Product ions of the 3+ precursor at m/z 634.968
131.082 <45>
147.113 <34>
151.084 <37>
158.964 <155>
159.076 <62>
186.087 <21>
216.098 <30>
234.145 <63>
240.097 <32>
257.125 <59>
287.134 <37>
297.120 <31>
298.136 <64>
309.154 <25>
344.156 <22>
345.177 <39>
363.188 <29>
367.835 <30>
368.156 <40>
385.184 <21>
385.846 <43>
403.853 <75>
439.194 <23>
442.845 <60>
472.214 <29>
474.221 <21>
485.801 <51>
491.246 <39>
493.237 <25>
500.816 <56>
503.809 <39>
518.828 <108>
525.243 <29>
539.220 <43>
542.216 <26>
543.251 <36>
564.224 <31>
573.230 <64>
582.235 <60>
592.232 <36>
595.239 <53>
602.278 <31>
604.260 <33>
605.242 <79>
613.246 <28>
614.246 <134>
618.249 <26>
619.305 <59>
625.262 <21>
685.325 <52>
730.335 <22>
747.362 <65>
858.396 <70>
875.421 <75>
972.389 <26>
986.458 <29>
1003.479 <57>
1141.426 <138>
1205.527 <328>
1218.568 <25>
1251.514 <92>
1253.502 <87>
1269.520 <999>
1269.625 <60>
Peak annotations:
m/z 147.113: y1 +K
m/z 234.145: y2 +S
m/z 363.188: y3 +E
m/z 491.246: y4 +Q
m/z 619.305: y5 +Q
m/z 747.362: y6 +Q
m/z 875.421: y7 +Q
m/z 1003.479: y8 +Q
m/z 1218.568: y10 +SQ
m/z 159.076: b2 +SA
m/z 287.134: b3 +Q
m/z 344.156: b4 +G
m/z 472.214: b5 +Q
m/z 543.251: b6 +A
m/z 685.325: b8 +AA
m/z 345.177: y3-H2O
m/z 474.221: y4-NH3
m/z 602.278: y5-NH3
m/z 730.335: y6-NH3
m/z 858.396: y7-NH3
m/z 986.458: y8-NH3
m/z 493.237: y8-H2O 2+
m/z 525.243: b6-H2O
m/z 131.082: a2
m/z 257.125: internal AQG
m/z 385.184: internal QQQ
Plausible peptides: {"SAQGQAAASQQQQQQESK": 0.99}
Calculated monoisotopic mass: 1901.8827 Da
Bond coverage: 14 of 17
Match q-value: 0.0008
Source protein: ABC uptake transporter, substrate-binding protein (NVIE_024150, A0A060HND3)
Protein positions: 35-52
Species: Nitrososphaera viennensis

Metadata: Sample origin: Nitrososphaera viennensis EN76. Protein cleavage by trypsin. Measured on Q Exactive HF. Fragments with a clear isotope pattern were recalculated as singly charged ions.